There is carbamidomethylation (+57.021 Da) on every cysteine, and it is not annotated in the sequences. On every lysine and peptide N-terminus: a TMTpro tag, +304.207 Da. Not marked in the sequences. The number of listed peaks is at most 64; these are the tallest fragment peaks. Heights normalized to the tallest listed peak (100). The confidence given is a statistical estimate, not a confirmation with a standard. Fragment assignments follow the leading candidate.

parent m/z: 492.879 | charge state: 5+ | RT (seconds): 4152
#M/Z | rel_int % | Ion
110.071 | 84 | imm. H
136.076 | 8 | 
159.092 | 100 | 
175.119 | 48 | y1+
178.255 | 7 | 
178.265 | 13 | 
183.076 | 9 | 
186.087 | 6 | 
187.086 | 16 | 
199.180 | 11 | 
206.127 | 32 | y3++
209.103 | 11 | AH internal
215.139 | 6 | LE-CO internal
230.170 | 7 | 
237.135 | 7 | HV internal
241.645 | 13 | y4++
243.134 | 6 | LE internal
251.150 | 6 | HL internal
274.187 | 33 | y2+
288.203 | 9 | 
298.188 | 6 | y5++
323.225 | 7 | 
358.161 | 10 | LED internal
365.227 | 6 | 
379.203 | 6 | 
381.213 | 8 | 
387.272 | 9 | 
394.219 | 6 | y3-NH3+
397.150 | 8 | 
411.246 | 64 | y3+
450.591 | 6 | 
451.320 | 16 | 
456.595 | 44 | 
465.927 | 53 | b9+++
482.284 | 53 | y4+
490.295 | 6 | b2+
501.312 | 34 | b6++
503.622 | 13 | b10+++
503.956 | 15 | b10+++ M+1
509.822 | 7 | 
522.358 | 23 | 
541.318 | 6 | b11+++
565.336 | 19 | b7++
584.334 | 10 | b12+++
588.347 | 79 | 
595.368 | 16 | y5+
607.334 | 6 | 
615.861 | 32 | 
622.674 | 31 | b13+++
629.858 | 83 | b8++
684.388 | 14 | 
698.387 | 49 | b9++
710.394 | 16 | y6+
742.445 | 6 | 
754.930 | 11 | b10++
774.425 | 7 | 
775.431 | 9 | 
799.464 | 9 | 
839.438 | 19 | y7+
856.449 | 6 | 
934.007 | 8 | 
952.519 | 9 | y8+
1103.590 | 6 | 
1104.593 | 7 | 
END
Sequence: GQLRLEQEHLLEDIAHVR [99%]
Modified residues: only the fixed ones; Theoretical neutral mass: 2459.3569 Da; Share of listed intensity explained: 60%; Bond coverage: 13 of 17; Protein: Neurofilament heavy polypeptide (Nefh, P19246); Organism: Mus musculus; Measured neutral mass: 2459.359 Da; Stretches of unproven order: G1-Q2, L3-E6

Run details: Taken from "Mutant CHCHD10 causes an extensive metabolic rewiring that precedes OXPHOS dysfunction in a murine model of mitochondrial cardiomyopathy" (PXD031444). Organism of origin: Mus musculus. The sample: material: heart. The proteins were cleaved with trypsin. The fragmentation method was HCD, and the measurements were made on Orbitrap Fusion Lumos.